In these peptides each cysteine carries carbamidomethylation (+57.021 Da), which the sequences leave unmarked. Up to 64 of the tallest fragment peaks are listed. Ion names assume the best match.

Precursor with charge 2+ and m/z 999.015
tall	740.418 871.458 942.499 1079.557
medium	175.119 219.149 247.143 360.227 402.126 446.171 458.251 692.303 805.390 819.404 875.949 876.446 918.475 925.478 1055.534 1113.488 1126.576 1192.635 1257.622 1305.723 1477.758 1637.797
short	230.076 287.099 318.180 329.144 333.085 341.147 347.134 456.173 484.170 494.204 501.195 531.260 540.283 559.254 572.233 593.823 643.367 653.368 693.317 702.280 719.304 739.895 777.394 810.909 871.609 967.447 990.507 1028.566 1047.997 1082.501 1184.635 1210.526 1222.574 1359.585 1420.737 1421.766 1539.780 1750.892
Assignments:
* 1079.557 = y9
* 740.418 = y6
* 942.499 = y8
* 871.458 = y7
* 458.251 = y3
* 1257.622 = b11
* 247.143 = b2
* 876.446 = y15++ isotope
* 1192.635 = y10
* 219.149 = a2
* 875.949 = y15++
* 819.404 = y14++
* 1126.576 = b10
* 1055.534 = b9
* 1305.723 = y11
* 1477.758 = y13
* 446.171 = int LCGD
* 692.303 = b6
* 1637.797 = y14
* 805.390 = b7
* 175.119 = y1
* 918.475 = b8
* 925.478 = y16++
* 360.227 = b3
* 540.283 = y9++
* 990.507 = precursor-NH3++
* 333.085 = int CGD
* 1539.780 = b14
* 1750.892 = y15
* 653.368 = y11++
* 777.394 = a7
* 1420.737 = y12
* 643.367 = y5
Call: FVLCGDLIHAMPGKPWR (firm, 99%)
PTMs: only the fixed ones; Intensity explained: 82%; Backbone bonds with an ion: 14 of 16; Protein match: Serine/threonine-protein phosphatase CPPED1 (CPPED1, Q9BRF8); Protein positions: 85-101; Precursor neutral mass: 1996.015 Da; Residues whose order the peaks leave open: G13-K14, P15-W16

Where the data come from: This sample is of Homo sapiens origin. The experiment used HCD for fragmentation.